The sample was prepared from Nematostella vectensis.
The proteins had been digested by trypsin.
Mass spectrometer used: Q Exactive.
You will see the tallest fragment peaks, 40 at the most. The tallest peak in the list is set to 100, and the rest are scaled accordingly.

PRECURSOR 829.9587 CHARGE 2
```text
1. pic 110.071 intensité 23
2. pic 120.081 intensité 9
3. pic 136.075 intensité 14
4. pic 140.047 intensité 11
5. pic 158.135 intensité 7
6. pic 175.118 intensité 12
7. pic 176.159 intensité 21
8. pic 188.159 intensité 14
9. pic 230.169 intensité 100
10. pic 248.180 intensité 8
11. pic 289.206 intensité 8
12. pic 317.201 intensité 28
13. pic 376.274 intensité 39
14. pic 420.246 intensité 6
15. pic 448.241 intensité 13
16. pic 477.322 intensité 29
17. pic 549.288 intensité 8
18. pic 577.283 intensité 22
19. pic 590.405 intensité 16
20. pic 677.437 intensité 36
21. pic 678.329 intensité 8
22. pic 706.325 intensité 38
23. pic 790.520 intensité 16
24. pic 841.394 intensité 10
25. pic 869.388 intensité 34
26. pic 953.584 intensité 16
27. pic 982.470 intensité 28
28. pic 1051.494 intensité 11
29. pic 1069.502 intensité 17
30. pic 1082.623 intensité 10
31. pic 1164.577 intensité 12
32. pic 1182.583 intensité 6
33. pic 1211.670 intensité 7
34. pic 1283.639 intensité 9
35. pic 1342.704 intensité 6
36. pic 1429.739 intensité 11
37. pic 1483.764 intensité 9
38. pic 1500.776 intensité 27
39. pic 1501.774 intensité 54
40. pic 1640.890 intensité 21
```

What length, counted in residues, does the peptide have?
10 amino acid residues.

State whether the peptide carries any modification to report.
Yes, this peptide has a TMT 6/10/11-plex tag on the N-terminus and a TMT 6/10/11-plex tag on K10.

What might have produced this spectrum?
1. [+229.1629]-SMEEYLSLTK[+229.1629]: 0.99

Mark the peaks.
376.27 = y1 +K[+229.1629] | 477.32 = y2 +T | 590.41 = y3 +L | 677.44 = y4 +S | 790.52 = y5 +L | 953.58 = y6 +Y | 1082.62 = y7 +E | 1211.67 = y8 +E | 1342.70 = y9 +M | 317.20 = b1 +[+229.1629]-S | 448.24 = b2 +M | 577.28 = b3 +E | 706.33 = b4 +E | 869.39 = b5 +Y | 982.47 = b6 +L | 1069.50 = b7 +S | 1182.58 = b8 +L | 1283.64 = b9 +T | 1051.49 = b7-H2O | 1164.58 = b8-H2O | 289.21 = a1 | 420.25 = a2 | 549.29 = a3 | 678.33 = a4 | 841.39 = a5 | 136.08 = imm Y | 230.17 = tag ion

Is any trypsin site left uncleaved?
Zero missed sites.

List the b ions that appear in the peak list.
b1, b2, b3, b4, b5, b6, b7, b8 and b9.